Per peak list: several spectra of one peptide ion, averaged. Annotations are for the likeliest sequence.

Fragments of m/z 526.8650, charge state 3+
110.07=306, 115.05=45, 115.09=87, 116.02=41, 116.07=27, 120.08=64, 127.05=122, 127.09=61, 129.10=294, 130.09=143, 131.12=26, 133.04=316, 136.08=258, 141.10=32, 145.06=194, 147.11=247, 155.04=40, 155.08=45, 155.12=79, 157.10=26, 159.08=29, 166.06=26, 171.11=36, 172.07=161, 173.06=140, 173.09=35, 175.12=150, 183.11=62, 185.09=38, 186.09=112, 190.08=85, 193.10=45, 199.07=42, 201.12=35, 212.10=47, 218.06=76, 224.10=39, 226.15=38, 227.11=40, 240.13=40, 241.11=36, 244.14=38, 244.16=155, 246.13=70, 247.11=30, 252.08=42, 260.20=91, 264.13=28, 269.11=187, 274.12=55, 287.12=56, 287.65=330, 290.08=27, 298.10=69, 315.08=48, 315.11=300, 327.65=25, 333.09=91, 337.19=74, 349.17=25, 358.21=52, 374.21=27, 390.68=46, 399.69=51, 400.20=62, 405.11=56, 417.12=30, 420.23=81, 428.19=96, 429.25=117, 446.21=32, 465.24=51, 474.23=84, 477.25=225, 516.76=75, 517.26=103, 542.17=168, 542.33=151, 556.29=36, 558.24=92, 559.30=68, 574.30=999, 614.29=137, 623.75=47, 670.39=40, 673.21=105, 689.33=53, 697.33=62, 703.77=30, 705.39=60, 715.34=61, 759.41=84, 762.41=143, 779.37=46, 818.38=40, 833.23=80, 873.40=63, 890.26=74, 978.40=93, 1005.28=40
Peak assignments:
147.11,y1 +K
260.20,y2 +L
420.23,y3 +C[+57.0215]
477.25,y4 +G
574.30,y5 +P
287.65,y5²⁺
689.33,y6 +D
978.40,y8 +C[+57.0215]E
558.24,y9²⁺ +H
623.75,y10²⁺ +M
703.77,y11²⁺ +C[+57.0215]
173.06,b2 +DG
333.09,b3 +C[+57.0215]
890.26,b7
1005.28,b8 +D
129.10,y1-H2O
130.09,y1-NH3
155.04,b2-H2O
315.08,b3-H2O
145.06,a2
315.11,internal PGC[+57.0215]
405.11,internal C[+57.0215]ED
428.19,internal PGC[+57.0215]L
542.17,internal HC[+57.0215]ED
110.07,imm H
133.04,imm C(cam)
Likeliest peptide: DGC[+57.0215]MHC[+57.0215]EDPGC[+57.0215]LK
Estimated probability: 99%
Mods: carbamidomethylation on C3, carbamidomethylation on C6 and carbamidomethylation on C11; Chemical formula: C60H95N19O23S4; Calculated monoisotopic mass: 1577.5731 Da; Bonds covered: 10 of 12; Protein's organism: Escherichia coli; Order not shown by the fragments: D1-G2, C6-E7

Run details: The biological source of the sample is Escherichia coli. Fragmentation was carried out by HCD.